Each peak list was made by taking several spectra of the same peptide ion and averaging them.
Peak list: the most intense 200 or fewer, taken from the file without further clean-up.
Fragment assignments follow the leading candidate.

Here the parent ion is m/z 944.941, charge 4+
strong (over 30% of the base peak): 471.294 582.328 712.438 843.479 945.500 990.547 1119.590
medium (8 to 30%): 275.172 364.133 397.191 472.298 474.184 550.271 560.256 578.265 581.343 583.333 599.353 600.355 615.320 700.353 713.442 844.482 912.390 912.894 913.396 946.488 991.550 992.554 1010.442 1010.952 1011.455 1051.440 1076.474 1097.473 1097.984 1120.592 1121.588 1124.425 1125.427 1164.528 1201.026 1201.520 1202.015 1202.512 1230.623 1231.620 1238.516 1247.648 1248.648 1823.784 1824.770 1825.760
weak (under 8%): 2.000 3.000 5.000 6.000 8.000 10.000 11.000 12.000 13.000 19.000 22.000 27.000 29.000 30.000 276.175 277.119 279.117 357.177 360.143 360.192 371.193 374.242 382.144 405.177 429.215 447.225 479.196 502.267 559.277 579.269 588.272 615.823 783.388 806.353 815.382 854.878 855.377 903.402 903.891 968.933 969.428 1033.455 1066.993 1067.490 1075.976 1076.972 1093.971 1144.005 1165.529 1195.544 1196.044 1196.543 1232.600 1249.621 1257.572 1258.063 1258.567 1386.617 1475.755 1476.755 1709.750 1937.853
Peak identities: y3 (275.172), y4 (374.242), y5 (471.294), y6 (599.353), y7 (712.438), y8 (843.479), y9 (990.547), y10 (1119.590), y11 (1247.648), y13 (1475.755), b3 (382.144), b4 (479.196), b5 (578.265), b7 (806.353), y6-NH3 (582.328), y11-NH3 (1230.623), y11-H2O^2 (615.320), b3-H2O (364.133), b5-H2O (560.256), a5 (550.271), int. EF (277.119), int. FM (279.117), int. DIQ (357.177), int. IQE (371.193), int. QEF (405.177), y3 isotope (276.175), y5 isotope (472.298), b5 isotope (579.269), y6-NH3 isotope (583.333), y6 isotope (600.355), y11-H2O^2 isotope (615.823), y7 isotope (713.442), y8 isotope (844.482), y9 isotope (991.550), y9 2nd isotope (992.554), y10 isotope (1120.592), y10 2nd isotope (1121.588), y11-NH3 isotope (1231.620), y11 isotope (1248.648), y13 isotope (1476.755)
Best hit: YSMPVPMM[Oxidation]NIIN[Deamidated]GGEHADNNVDIQEFMIQPVGAK - 55%; else YSMPVPMMNIIN[Deamidated]GGEH[Oxidation]ADNNVDIQEFMIQPVGAK - 20%; else YSMPVPM[Oxidation]MNIIN[Deamidated]GGEHADNNVDIQEFMIQPVGAK - 10%
From protein: Enolase (eno, P0A6P9); Residues: 144-177; Species: Escherichia coli

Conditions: Taxon: Escherichia coli. Precursor fragmentation: HCD.